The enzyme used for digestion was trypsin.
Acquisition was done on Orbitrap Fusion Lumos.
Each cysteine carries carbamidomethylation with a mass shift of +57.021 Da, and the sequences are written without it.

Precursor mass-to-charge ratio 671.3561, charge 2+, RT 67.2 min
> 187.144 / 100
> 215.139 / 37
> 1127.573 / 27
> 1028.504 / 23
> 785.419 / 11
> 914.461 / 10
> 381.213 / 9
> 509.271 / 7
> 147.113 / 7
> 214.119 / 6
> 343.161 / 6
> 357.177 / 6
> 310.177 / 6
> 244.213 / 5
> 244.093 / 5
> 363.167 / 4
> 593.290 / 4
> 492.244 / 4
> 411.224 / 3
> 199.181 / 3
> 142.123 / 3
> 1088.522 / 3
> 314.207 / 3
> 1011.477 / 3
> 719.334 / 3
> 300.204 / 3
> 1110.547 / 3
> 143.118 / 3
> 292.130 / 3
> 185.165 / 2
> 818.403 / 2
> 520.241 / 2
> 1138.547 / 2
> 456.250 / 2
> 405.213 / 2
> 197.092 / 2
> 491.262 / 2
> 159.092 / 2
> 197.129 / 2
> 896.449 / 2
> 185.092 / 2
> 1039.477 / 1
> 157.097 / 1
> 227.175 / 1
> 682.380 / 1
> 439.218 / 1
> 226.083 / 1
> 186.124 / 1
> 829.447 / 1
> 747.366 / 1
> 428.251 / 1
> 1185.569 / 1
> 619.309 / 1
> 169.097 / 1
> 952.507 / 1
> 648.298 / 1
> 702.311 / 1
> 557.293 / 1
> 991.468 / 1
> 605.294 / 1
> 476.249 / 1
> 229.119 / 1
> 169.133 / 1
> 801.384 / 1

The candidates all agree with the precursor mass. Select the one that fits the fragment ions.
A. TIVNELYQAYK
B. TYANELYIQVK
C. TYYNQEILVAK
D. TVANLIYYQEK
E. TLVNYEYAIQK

A, that is, TIVNELYQAYK. A count of matched b and y ions gives 12 for A, 1 for B, 1 for C, 1 for D and 7 for E.

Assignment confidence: 99%
Ions assigned: [(187.144, "a2+"), (215.139, "b2+"), (1127.573, "y9+"), (1028.504, "y8+"), (785.419, "y6+"), (914.461, "y7+"), (381.213, "y3+"), (509.271, "y4+"), (147.113, "y1+"), (214.119, "int. VN"), (343.161, "int. VNE"), (357.177, "int. NEL"), (310.177, "y2+"), (244.093, "int. NE"), (363.167, "int. YQA"), (492.244, "y4-NH3+"), (411.224, "b4-NH3+"), (314.207, "b3+"), (1011.477, "y8-NH3+"), (1110.547, "y9-NH3+"), (292.130, "int. YQ"), (520.241, "int. NELY"), (405.213, "int. LYQ"), (491.262, "y4-H2O+"), (197.129, "b2-H2O+"), (896.449, "y7-H2O+"), (226.083, "int. NE-H2O"), (186.124, "int. VN-CO"), (428.251, "b4+"), (557.293, "b5+"), (476.249, "int. LYQA")]